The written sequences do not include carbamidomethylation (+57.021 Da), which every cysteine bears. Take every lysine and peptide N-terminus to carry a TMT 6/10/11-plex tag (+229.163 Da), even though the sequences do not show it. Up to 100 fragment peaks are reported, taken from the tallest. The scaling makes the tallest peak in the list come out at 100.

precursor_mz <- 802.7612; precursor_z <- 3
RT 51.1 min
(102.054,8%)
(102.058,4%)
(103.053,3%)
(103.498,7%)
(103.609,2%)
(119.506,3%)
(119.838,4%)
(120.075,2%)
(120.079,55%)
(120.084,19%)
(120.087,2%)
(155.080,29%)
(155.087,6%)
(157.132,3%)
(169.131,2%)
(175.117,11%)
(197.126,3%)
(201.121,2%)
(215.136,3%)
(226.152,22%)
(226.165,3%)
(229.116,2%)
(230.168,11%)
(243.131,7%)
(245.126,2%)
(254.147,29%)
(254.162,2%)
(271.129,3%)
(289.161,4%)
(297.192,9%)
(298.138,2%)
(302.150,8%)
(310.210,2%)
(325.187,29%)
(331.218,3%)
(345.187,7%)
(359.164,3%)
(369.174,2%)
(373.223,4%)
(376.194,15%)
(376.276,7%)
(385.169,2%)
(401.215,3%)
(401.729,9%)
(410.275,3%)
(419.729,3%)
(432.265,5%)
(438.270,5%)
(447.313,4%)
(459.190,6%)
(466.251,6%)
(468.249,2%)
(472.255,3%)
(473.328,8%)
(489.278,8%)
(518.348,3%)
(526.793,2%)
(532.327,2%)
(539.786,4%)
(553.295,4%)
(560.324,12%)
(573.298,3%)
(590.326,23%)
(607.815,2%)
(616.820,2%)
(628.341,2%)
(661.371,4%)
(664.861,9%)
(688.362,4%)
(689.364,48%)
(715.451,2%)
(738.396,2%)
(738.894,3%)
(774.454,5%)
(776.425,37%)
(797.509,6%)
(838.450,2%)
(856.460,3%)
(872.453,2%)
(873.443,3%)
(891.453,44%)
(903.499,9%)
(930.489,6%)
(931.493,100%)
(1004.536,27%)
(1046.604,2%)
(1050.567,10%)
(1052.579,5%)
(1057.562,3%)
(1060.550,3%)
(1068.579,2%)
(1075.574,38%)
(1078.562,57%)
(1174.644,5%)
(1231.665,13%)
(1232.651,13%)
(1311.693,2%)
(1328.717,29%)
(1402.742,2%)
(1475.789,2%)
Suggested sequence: TTQELEFPGVAIDSVTLSNR (confidence 99%)
Mods: only the fixed ones
Precursor error: -1.0 ppm
Matched intensity: 67%
Backbone bonds with an ion: 17 of 19
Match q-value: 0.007
Protein: Hemocyanin subunit 6 (K4EJG5)
Residues: 437-456
Order taken from the database: L5-E6, S14-V15
Peaks accounted for:
y1: 175.12
y2: 289.16
y3: 376.19
y4: 489.28
y5: 590.33
y7: 776.43
y8: 891.45
y9: 1004.54
y10: 1075.57
y11: 1174.64
y12: 1231.67
y13: 1328.72
y13++: 664.86
y14: 1475.79
y14++: 738.40
b1: 331.22
b2: 432.27
b3: 560.32
b4: 689.36
b6: 931.49
b7: 1078.56
b11: 1402.74
y3-NH3: 359.16
y4-NH3: 472.26
y5-NH3: 573.30
y8-H2O: 873.44
y10-H2O: 1057.56
y13-NH3: 1311.69
b7-H2O: 1060.55
a3: 532.33
a4: 661.37
a6: 903.50
a7: 1050.57
internal VT: 201.12
internal FPG: 302.15
internal PGVA: 325.19
internal FPGV: 401.22
internal PGVAI: 438.27
internal PGVAID: 553.30
imm E: 102.05
imm F: 120.08
y14++ 13C: 738.89

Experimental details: This sample is of Eriocheir sinensis origin. Conditions of this sample: material: androgenic gland. Digestion enzyme: trypsin. Instrument: Q Exactive HF, HCD.